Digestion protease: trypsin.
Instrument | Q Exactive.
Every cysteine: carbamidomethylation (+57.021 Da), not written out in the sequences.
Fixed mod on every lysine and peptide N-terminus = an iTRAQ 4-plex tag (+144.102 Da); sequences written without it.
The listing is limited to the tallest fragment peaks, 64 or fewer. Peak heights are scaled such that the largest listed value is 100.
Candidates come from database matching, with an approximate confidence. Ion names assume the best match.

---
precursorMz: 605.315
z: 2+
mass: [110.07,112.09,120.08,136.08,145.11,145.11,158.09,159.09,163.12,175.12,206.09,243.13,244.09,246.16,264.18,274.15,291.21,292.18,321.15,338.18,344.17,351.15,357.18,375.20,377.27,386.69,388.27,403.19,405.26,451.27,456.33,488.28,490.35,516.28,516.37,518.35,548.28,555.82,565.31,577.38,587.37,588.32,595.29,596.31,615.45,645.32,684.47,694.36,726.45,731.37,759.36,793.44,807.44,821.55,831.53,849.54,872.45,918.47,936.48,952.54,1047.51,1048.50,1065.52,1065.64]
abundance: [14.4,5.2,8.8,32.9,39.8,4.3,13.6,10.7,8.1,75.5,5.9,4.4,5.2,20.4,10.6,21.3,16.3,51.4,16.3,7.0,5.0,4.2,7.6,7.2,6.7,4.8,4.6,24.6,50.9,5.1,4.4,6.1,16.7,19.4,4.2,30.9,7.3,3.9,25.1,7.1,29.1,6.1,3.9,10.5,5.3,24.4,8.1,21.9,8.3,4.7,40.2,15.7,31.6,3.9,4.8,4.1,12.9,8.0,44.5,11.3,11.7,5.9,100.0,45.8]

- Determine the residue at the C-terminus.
  R, arginine.

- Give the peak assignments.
  112.09 immonium R-NH3, 136.08 immonium Y, 145.11 tag ion, 158.09 y1-NH3, 175.12 y1, 243.13 internal EL, 244.09 internal EN, 246.16 a1, 274.15 b1, 321.15 y2-NH3, 338.18 y2, 357.18 internal LEN, 375.20 a2, 403.19 b2, 451.27 y3, 488.28 a3, 516.28 b3, 548.28 y4-NH3, 565.31 y4, 596.31 prec-H2O++, 645.32 b4, 694.36 y5, 731.37 a5, 759.36 b5, 807.44 y6, 872.45 b6, 918.47 y7-H2O, 936.48 y7

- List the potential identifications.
  1) EELENLYR | good
2) EEIENLYR | speculative